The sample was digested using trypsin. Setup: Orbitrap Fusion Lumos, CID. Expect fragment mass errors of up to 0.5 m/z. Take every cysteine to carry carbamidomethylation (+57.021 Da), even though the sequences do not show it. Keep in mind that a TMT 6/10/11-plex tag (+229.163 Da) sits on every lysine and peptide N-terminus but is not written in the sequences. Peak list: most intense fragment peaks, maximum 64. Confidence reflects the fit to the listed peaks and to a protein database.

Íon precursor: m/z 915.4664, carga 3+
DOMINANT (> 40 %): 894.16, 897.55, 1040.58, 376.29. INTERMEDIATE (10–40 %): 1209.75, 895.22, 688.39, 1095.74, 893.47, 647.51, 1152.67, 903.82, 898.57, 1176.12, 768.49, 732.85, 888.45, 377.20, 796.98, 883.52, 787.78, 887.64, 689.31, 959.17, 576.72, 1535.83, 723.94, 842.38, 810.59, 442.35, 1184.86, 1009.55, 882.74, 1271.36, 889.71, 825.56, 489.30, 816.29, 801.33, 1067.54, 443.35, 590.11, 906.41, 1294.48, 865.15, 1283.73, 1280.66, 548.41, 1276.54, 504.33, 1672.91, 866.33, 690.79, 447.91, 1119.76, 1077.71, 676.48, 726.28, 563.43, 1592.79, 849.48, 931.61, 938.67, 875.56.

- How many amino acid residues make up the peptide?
  Its length is 25 residues.

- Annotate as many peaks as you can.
  y1 376.29
y2 489.30
y4 647.51
y5 810.59
y6 897.55
y8 1095.74
y8^2+ 548.41
y9 1152.67
y10 1209.75
y11 1280.66
y12^2+ 676.48
y24^2+ 1184.86
b8 931.61
b14^2+ 732.85
b15 1535.83
b15^2+ 768.49
b16 1592.79
b16^2+ 796.98
b17^2+ 825.56
y8-H2O 1077.71
b13-H2O^2+ 688.39
b14-H2O^2+ 723.94
b18-H2O^2+ 865.15
b20-H2O^2+ 959.17
b21-H2O^2+ 1040.58
b23-H2O^2+ 1119.76
y6 M+1 898.57

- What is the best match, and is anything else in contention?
  - FPGAANGSSCGSAAAGGPTSYGTLK: secure, 99%

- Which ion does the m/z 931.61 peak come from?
  Ion: b8. m/z: 931.61. Corresponds to the first 8 residues (FPGAANGS), charge 1+.

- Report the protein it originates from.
  mRNA decay activator protein ZFP36L2 (ZFP36L2, P47974), residues 78 to 102.

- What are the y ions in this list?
  y1, y2, y4, y5, y6, y8, y9, y10, y11, y12 and y24.